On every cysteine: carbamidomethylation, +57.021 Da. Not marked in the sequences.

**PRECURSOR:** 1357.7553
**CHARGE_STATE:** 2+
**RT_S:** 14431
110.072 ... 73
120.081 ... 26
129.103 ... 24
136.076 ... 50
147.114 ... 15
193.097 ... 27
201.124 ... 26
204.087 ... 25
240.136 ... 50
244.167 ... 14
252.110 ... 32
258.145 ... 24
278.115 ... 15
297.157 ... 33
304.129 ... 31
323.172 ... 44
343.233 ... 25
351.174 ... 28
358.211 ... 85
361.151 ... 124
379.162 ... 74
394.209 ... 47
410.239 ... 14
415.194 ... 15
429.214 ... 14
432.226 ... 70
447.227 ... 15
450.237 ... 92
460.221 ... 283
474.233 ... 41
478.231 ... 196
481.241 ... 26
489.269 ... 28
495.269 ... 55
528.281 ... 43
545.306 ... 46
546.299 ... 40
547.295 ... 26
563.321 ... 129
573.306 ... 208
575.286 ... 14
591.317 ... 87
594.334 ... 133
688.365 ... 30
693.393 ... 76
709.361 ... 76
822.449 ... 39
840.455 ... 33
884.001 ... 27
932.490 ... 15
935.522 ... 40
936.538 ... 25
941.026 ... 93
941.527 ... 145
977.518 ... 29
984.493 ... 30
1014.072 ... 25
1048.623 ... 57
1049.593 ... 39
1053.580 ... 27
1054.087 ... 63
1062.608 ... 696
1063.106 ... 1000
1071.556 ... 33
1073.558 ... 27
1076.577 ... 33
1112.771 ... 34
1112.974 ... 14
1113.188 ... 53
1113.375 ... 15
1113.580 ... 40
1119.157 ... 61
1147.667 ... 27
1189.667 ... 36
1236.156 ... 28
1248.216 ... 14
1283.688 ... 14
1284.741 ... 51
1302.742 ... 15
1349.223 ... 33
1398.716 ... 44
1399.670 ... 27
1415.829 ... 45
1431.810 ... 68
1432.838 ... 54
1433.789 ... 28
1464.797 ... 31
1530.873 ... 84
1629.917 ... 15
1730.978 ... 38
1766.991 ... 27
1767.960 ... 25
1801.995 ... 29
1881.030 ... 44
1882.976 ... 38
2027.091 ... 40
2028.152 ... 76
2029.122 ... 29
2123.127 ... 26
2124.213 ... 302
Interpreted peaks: 147.114 = y1, 244.167 = y2, 358.211 = y3, 495.269 = y4, 594.334 = y5, 709.361 = y6, 822.449 = y7, 935.522 = y8, 1048.623 = y9, 1147.667 = y10, 1284.741 = y11, 1431.810 = y12, 1530.873 = y13, 1730.978 = y15, 1014.072 = y18++, 2124.213 = y19, 1062.608 = y19++, 1119.157 = y20++, 278.115 = b3, 379.162 = b4, 478.231 = b5, 591.317 = b6, 688.365 = b7, 1071.556 = b11, 1283.688 = b13, 1236.156 = b23++, 129.103 = y1-H2O, 1053.580 = y19-H2O++, 1054.087 = y19-NH3++, 361.151 = b4-H2O, 460.221 = b5-H2O, 573.306 = b6-H2O, 193.097 = a2, 450.237 = a5, 563.321 = a6, 1349.223 = parent-NH3++, 201.124 = int. TV, 240.136 = int. GTV-H2O, 252.110 = int. HN, 258.145 = int. GTV, 297.157 = int. PQA, 323.172 = int. PPQ, 394.209 = int. PPQA, 481.241 = int. PPQAS, 110.072 = imm. H, 120.081 = imm. F, 136.076 = imm. Y, 1063.106 = y19++ M+1
ID: GYGTVIPPQASLVFHVLLIDVHNPK - confident
Calculated mass: 2713.4956 Da
Precursor mass error: +0.2 ppm
Source protein: Peptidyl-prolyl cis-trans isomerase FKBP10 (FKBP10, Q96AY3)
Residues: 241-265
Organism: Homo sapiens
Measured neutral mass: 2713.496 Da

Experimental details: Species sampled: Homo sapiens. Sample details: material: cells; extract: HLA class I bound peptides (immunoprecipitation); fraction: SCX fraction 3. Fragmentation technique: HCD.